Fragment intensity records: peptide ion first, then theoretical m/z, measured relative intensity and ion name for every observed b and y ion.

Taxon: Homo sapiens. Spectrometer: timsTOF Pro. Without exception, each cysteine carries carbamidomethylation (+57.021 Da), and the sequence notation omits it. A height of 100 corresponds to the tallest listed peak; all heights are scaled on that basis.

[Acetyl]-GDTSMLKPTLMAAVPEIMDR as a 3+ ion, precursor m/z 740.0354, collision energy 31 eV
[
465.74 [61] <y8++>
534.27 [67] <y4>
609.30 [43] <b11++>
644.82 [54] <b12++>
663.31 [22] <y5>
680.34 [70] <b13++>
722.37 [54] <y13++>
760.37 [100] <y6>
775.37 [64] <b7>
842.96 [63] <y15++>
859.43 [40] <y7>
930.47 [30] <y8>
973.47 [31] <b9>
1001.51 [48] <y9>
1002.52 [60] <y18++>
1359.66 [45] <b13>
]

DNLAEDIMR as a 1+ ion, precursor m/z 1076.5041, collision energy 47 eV
[
419.24 [44] <y3>
534.27 [42] <y4>
658.27 [100] <b6>
663.31 [81] <y5>
771.35 [91] <b7>
961.48 [86] <y8>
]

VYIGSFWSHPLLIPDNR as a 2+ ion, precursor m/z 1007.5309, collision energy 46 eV
[
289.16 [81] <y2>
404.19 [26] <y3>
433.24 [100] <b4>
501.24 [44] <y4>
614.33 [46] <y5>
727.41 [41] <y6>
937.55 [55] <y8>
940.46 [62] <b8>
1074.61 [33] <y9>
1077.52 [25] <b9>
1161.64 [23] <y10>
1287.65 [6] <b11>
1347.72 [21] <y11>
1513.82 [34] <b13>
1638.84 [32] <y14>
]

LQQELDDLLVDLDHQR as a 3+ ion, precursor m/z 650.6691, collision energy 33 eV
[
242.15 [9] <b2>
303.18 [7] <y2>
334.68 [5] <y5++>
370.21 [6] <b3>
392.19 [7] <y6++>
440.24 [36] <y3>
441.73 [10] <y7++>
498.27 [7] <y8++>
499.25 [6] <b4>
554.81 [6] <y9++>
555.26 [27] <y4>
612.32 [2] <y10++>
612.34 [5] <b5>
668.35 [46] <y5>
669.84 [13] <y11++>
726.38 [6] <y12++>
727.36 [7] <b6>
783.37 [100] <y6>
790.90 [8] <y13++>
824.41 [2] <b14++>
842.39 [8] <b7>
854.93 [28] <y14++>
882.44 [11] <y7>
918.96 [4] <y15++>
955.47 [4] <b8>
995.53 [42] <y8>
1068.56 [3] <b9>
1108.61 [9] <y9>
1223.64 [6] <y10>
1282.65 [4] <b11>
1338.66 [10] <y11>
1451.75 [3] <y12>
]

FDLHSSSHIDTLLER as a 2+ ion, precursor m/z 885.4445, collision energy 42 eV
[
513.25 [88] <b4>
600.28 [46] <b5>
631.38 [65] <y5>
687.31 [8] <b6>
746.40 [31] <y6>
774.34 [73] <b7>
859.49 [100] <y7>
996.55 [55] <y8>
1083.58 [43] <y9>
1139.51 [55] <b10>
1170.61 [52] <y10>
1257.64 [43] <y11>
1394.70 [81] <y12>
]